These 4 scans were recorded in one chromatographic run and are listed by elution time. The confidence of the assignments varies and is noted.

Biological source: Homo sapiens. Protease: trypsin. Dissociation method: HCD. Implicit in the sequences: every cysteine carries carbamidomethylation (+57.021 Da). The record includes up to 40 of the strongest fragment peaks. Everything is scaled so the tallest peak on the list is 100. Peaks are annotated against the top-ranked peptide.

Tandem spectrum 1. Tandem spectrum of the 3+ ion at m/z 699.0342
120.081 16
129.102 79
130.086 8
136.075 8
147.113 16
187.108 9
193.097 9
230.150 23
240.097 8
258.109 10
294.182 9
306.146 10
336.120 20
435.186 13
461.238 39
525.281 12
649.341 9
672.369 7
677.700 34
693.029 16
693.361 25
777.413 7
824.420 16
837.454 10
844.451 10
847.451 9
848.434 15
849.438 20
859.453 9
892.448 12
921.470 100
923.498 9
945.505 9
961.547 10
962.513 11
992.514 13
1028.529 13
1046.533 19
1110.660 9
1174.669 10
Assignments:
y1: 147.113
y2: 294.182
y7: 824.420
y8: 921.470
y8²⁺: 461.238
y9²⁺: 525.281
b2: 258.109
b9: 1046.533
y1-H2O: 129.102
y1-NH3: 130.086
b2-H2O: 240.097
b9-H2O: 1028.529
b16-H2O²⁺: 892.448
precursor-CH4SO³⁺: 677.700
precursor-H2O³⁺: 693.029
precursor-NH3³⁺: 693.361
internal TK: 230.150
immonium F: 120.081
Peptide: EQVM(+15.99)RALTTKPSSLDQFK (confidence 90%)
Modified residues: oxidation on M4 | Calculated mass: 2094.0779 Da | Species: Homo sapiens | Residues whose order the peaks leave open: E1-Q2, V3-T9, S12-Q16

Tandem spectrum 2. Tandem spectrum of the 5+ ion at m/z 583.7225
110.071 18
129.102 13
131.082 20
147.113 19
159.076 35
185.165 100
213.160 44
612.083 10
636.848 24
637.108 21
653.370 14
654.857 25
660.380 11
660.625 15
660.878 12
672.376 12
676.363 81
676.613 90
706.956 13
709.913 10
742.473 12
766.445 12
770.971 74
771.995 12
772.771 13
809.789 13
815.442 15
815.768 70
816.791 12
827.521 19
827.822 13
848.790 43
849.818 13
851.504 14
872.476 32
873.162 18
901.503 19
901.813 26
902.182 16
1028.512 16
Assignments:
y1: 147.113
y15²⁺: 770.971
y16²⁺: 827.521
y22³⁺: 815.768
y23³⁺: 848.790
y24³⁺: 872.476
b2: 213.160
y1-H2O: 129.102
a2: 185.165
Peptide: VLSAVEDRM(+15.99)DELGAGIAQSRRTVALIK (confidence 90%)
Modified residues: oxidation on M9 | Calculated mass: 2913.5706 Da | Species: Homo sapiens | Residues whose order the peaks leave open: V1-L2, E6-E11, G13-I26

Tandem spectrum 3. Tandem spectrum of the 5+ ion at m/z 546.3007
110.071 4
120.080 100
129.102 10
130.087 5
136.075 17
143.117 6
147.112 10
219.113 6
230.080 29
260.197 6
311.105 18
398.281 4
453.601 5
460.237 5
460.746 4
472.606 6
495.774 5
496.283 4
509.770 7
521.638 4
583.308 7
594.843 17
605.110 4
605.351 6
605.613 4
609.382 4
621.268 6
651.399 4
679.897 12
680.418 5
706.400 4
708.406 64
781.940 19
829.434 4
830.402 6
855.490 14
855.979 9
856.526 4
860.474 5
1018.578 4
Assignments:
y1: 147.112
y2: 260.197
y7: 860.474
y10²⁺: 594.843
y12²⁺: 679.897
y12³⁺: 453.601
y13²⁺: 708.406
y13³⁺: 472.606
y14²⁺: 781.940
b2: 311.105
b5: 621.268
b8²⁺: 460.237
b9²⁺: 509.770
b10²⁺: 583.308
y1-H2O: 129.102
y1-NH3: 130.087
immonium F: 120.080
immonium Y: 136.075
Peptide: YM(+15.99)PNVKVAVFFGGLSIKKDEEVLK (confidence 99%)
Modified residues: oxidation on M2 | Calculated mass: 2726.4717 Da | Species: Homo sapiens | Residues whose order the peaks leave open: Y1-M2, P3-V5, K6-A8, G13-L14, S15-K17, K18-V22

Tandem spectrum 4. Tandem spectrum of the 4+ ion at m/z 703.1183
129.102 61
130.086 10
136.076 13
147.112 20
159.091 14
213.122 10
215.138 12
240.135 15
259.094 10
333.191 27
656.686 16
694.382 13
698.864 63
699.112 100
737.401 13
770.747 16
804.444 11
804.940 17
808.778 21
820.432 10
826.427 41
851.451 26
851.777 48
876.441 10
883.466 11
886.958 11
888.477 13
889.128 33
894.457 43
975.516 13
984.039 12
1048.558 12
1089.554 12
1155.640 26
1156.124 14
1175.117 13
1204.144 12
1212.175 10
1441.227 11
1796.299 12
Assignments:
y1: 147.112
y2: 333.191
y20³⁺: 851.451
y21³⁺: 894.457
b20³⁺: 826.427
y1-H2O: 129.102
y1-NH3: 130.086
b2-H2O: 240.135
precursor-NH3⁴⁺: 698.864
immonium Y: 136.076
immonium W: 159.091
precursor-NH3⁴⁺ iso1: 699.112
Peptide: KEELTLEGIRQFYINVEREEWK (confidence 60%); or none of these (confidence 40%)